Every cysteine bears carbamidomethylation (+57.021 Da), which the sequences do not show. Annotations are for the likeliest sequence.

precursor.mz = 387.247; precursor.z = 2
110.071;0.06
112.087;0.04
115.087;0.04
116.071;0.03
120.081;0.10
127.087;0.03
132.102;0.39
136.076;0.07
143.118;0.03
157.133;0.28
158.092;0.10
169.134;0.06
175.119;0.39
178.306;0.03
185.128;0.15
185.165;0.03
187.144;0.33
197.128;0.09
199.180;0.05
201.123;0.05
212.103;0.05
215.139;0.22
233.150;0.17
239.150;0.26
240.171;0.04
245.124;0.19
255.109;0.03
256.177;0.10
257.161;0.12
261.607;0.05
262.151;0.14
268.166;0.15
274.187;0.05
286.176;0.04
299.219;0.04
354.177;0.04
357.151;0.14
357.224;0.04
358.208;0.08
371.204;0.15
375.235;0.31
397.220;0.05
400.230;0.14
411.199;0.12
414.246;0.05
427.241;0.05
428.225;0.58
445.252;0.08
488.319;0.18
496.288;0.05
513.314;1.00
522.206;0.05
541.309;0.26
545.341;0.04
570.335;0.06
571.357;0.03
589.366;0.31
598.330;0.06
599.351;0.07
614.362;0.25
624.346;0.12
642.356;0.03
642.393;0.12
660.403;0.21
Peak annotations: 175.119 = y(1), 589.366 = y(5), 375.235 = y(3), 157.133 = a(2), 660.403 = y(6), 245.124 = y(2)-17, 488.319 = y(4), 268.166 = b(3)-18, 185.128 = b(2), 262.151 = y(2), 642.393 = y(6)-18, 158.092 = y(1)-17, 358.208 = y(3)-17, 112.087 = immonium R-17, 286.176 = b(3), 357.224 = y(3)-18, 571.357 = y(5)-18
Top candidate: LATLISR (confidence 0.95)
PTMs: none; Formula: C34H64N10O10; Intensity explained: 32%; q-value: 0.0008; Observed mass: 772.479 Da

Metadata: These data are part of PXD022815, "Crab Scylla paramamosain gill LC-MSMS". Species: Scylla paramamosain. Protein digestion was performed with trypsin. Acquired on Orbitrap Fusion Lumos with HCD.